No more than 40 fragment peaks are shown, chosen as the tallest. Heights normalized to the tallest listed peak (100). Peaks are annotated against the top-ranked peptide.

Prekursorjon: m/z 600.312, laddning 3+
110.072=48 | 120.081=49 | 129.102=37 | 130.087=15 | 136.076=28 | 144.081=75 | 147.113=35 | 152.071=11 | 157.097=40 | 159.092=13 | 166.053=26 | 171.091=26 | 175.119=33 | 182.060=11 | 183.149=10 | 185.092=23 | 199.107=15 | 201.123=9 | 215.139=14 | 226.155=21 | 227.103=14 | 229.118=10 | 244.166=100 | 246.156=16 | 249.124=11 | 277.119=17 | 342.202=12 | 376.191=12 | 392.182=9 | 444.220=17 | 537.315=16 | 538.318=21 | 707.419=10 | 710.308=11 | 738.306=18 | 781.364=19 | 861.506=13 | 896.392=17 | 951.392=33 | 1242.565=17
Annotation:
y1 +K	147.113
y2 +P	244.166
y7	861.506
b2 +SP	185.092
y1-H2O	129.102
y1-NH3	130.087
y2-H2O	226.155
a2	157.097
internal LDL	342.202
internal YLD	392.182
Imm-H	110.072
Imm-Y	136.076
Peptide matches:
- SPETDTGHIYLDLLPK (highly likely, 90%)
Theoretical neutral mass: 1797.9149 Da
Matched intensity: 41%
Bonds covered: 4 of 15
Protein: Uncharacterized protein LOC118263720 isoform X1 (LOC118263720, A0A9R0F292)
Organism: Spodoptera frugiperda
Stretches of unproven order: S1-P2, E3-I9, Y10-L14

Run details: Organisms in this study: Spodoptera frugiperda and Trichoplusia ni. Conditions of this sample: strain: Sf21; material: cells; extract: tryptic peptides, high pH reversed-phase prefractionated; method: MaxQuant Andromeda peak list, HCD FTMS. Proteins were digested with trypsin. Multiply charged fragments may be listed at their singly charged m/z, since the data were charge-deconvoluted.